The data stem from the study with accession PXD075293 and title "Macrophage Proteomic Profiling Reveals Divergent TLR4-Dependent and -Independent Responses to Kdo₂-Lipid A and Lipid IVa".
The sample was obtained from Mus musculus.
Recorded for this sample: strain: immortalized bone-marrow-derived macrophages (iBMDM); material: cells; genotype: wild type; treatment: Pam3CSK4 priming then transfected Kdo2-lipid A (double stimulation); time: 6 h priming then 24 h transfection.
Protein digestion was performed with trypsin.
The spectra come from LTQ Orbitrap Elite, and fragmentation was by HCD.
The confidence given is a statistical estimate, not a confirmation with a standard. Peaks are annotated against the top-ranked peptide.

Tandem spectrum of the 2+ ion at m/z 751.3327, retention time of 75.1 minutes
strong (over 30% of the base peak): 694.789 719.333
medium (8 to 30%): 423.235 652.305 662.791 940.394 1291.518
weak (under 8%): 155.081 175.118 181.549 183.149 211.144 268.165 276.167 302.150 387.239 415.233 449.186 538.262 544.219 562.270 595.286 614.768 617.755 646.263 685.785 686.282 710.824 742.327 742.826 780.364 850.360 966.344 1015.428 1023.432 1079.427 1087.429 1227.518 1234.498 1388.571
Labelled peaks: 175.12 is y1; 276.17 is y2; 423.24 is y3; 538.26 is y4; 595.29 is y5; 652.31 is y6; 780.36 is y7; 940.39 is y8; 1087.43 is y9; 544.22 is y9++; 1234.50 is y10; 617.76 is y10++; 1291.52 is y11; 646.26 is y11++; 1388.57 is y12; 694.79 is y12++; 211.14 is b2; 268.17 is b3; 415.23 is b4; 562.27 is b5; 850.36 is b7; 1079.43 is b10; 1023.43 is y9-CH4SO; 1227.52 is y11-CH4SO; 662.79 is y12-CH4SO++; 685.79 is y12-H2O++; 686.28 is y12-NH3++; 1015.43 is b10-CH4SO; 183.15 is a2; 387.24 is a4; 719.33 is precursor-CH4SO++; 742.33 is precursor-H2O++; 155.08 is internal PG; 302.15 is internal PGF; 449.19 is internal PGFM[Oxidation]; 742.83 is precursor-H2O++ isotope
Candidate: IPGFM[Oxidation]C[Carbamidomethyl]QGGDFTR
Estimated probability: 0.99
PTMs: oxidation on M5 and carbamidomethylation on C6
Molecular formula: C64H96N18O20S2
Precursor mass error: +1.2 ppm
Bonds covered: 12 of 12
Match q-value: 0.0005
Protein match: Peptidyl-prolyl cis-trans isomerase A (Ppia, P17742)
Protein positions: 57-69
Observed mass: 1500.651 Da
Order not fixed by the main ion series: none